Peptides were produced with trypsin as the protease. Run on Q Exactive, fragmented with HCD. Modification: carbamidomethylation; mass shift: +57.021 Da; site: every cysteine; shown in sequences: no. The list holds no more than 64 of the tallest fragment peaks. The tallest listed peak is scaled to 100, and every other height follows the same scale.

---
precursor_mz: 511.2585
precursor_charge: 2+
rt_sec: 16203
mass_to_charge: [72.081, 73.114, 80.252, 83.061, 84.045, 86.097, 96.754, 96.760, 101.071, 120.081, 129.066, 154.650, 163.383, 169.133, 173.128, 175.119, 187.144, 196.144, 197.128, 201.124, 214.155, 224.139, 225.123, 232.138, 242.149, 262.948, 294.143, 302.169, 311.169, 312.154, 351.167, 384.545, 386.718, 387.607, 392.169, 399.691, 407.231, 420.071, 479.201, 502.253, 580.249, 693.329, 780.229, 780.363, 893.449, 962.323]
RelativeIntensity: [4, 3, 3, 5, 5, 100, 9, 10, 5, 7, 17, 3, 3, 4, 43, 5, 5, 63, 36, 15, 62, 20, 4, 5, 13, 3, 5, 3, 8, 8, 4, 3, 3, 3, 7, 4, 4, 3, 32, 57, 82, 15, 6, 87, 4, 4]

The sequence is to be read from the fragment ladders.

Precursor m/z 511.2585, charge 2+, neutral mass 1020.502 Da.

y fragments, read from the C-terminus, starting with one water and one proton (19.018):
y1 175.119: +156.101 = R
y2 232.138: +57.019 = G
y3 392.169: +160.031 = C(+57.02)
y4 479.201: +87.032 = S
y5 580.249: +101.048 = T
y6 693.329: +113.080 = L/I
y7 780.363: +87.034 = S
y8 893.449: +113.086 = L/I
From the final y ion to the full peptide (MH+): 128.06 = Q

The assignment is QISLTSCGR, and calculation gives its mass as 1020.502 Da. Caveat: nothing in these steps tells L from I.

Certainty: 99%
Ion assignments: [(84.045, "immonium Q-NH3"), (86.097, "immonium L/I"), (101.071, "a(1)"), (173.128, "internal IS-CO"), (175.119, "y(1)"), (201.124, "internal IS"), (214.155, "a(2)"), (224.139, "b(2)-H2O"), (225.123, "b(2)-NH3"), (232.138, "y(2)"), (242.149, "b(2)"), (302.169, "internal SLT"), (311.169, "b(3)-H2O"), (312.154, "b(3)-NH3"), (392.169, "y(3)"), (479.201, "y(4)"), (502.253, "precursor-H2O 2+"), (580.249, "y(5)"), (693.329, "y(6)"), (780.363, "y(7)"), (893.449, "y(8)")]